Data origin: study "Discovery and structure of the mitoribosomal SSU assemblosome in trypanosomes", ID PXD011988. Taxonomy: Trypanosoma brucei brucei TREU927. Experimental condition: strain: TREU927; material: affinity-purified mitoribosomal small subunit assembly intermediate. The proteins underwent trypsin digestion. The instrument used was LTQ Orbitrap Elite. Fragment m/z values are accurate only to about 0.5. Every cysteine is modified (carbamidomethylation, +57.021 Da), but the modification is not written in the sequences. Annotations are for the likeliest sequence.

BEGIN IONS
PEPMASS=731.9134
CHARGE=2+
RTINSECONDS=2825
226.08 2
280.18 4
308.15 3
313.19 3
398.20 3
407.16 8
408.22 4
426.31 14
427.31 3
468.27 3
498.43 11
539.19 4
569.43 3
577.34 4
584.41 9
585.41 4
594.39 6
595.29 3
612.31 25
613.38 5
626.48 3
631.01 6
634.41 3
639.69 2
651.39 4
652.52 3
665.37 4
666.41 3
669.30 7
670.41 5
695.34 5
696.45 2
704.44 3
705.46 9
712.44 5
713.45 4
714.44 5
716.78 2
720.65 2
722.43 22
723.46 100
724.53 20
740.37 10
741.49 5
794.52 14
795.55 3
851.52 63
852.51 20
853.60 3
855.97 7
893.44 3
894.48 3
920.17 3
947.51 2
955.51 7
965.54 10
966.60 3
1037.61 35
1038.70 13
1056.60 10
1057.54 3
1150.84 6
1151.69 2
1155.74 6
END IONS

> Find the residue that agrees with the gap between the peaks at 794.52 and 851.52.
Subtraction gives 57.00, which matches the residue mass of glycine (G) (57.02).

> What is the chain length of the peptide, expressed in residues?
Peptide length = 14 residues.

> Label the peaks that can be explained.
313.19 (b3), 426.31 (b4 or y9^2), 498.43 (y4), 569.43 (y5), 584.41 (a5), 594.39 (b5-H2O), 612.31 (b5), 613.38 (b5 13C), 626.48 (y6), 651.39 (b6-H2O), 669.30 (b6), 705.46 (y7-H2O), 712.44 (a7), 722.43 (b7-H2O), 723.46 (y7), 724.53 (y7 13C), 740.37 (b7), 741.49 (b7 13C), 794.52 (y8), 795.55 (y8 13C), 851.52 (y9), 852.51 (y9 13C), 894.48 (b9), 947.51 (b10-H2O), 965.54 (b10), 966.60 (b10 13C), 1037.61 (y10), 1038.70 (y10 13C), 1150.84 (y11), 1151.69 (y11 13C)

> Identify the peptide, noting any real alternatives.
SPQLWGAPGAPIIR - 0.99

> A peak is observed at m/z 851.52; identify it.
You are looking at y9 at m/z 851.52, which corresponds to the last 9 residues (GAPGAPIIR), charge 1+.